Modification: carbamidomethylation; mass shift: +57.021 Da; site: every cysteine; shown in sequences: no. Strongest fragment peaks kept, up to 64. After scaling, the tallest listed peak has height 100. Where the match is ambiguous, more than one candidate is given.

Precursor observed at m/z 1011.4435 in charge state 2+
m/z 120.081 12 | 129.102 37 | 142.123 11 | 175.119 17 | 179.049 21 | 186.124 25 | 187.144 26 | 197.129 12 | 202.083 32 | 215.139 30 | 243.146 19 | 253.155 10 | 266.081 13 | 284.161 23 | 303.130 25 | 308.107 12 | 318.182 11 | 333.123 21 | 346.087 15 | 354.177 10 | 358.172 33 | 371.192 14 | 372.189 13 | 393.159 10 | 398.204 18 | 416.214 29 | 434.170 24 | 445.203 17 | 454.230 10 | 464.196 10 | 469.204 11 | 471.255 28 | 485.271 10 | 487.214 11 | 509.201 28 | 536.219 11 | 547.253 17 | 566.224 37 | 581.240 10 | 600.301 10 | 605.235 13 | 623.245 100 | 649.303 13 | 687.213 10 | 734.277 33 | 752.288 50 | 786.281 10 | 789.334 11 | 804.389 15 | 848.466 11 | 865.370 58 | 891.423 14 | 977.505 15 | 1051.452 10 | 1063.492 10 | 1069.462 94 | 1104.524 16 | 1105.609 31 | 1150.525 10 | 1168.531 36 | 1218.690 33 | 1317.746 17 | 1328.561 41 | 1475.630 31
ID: ITSNMFCVGFLEGGKDSC
Estimated confidence: 0.99
PTMs: only the fixed ones
Calculated mass: 2020.8693 Da
Precursor mass error: +1.6 ppm
Bond coverage: 13 of 17
Observed mass: 2020.872 Da
Residues the ladder does not order: I1-T2, S3-N4, G9-F10, K15-D16
Fragment annotation: y_6 at 623.245, y_10 at 1069.462, y_8 at 865.370, y_7 at 752.288, y_12 at 1328.561, y_5 at 566.224, y_11 at 1168.531, internal GGKD at 358.172, y_7-H2O at 734.277, internal SN at 202.083, y_13 at 1475.630, b_2 at 215.139, b_4 at 416.214, y_4 at 509.201, a_2 at 187.144, internal TSN at 303.130, internal GK at 186.124, internal TSNM at 434.170, b_3-H2O at 284.161, y_1 at 179.049, internal SNM at 333.123, internal GGK at 243.146, b_4-H2O at 398.204, b_5 at 547.253, internal EGGK at 372.189, y_6-H2O at 605.235, y_2 at 266.081, b_2-H2O at 197.129, immonium F at 120.081, internal FC at 308.107, internal GFL at 318.182, y_10-H2O at 1051.452, internal FCVG at 464.196, y_11-H2O at 1150.525, internal NMF at 393.159

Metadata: Organism of origin: Homo sapiens. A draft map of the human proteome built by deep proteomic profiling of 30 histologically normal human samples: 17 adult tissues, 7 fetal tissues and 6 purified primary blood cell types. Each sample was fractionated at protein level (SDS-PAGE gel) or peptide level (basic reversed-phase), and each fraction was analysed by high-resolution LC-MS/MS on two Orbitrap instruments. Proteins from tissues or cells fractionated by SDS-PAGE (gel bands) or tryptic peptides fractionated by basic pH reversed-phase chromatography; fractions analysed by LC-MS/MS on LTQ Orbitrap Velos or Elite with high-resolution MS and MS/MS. Conditions of this sample: clinical group: histologically normal; time: adult; material: pancreas; extract: basic reversed-phase peptide fractionation; method: basic reversed-phase fractionation, LTQ Orbitrap Elite; fraction: 03. Dissociation method: HCD.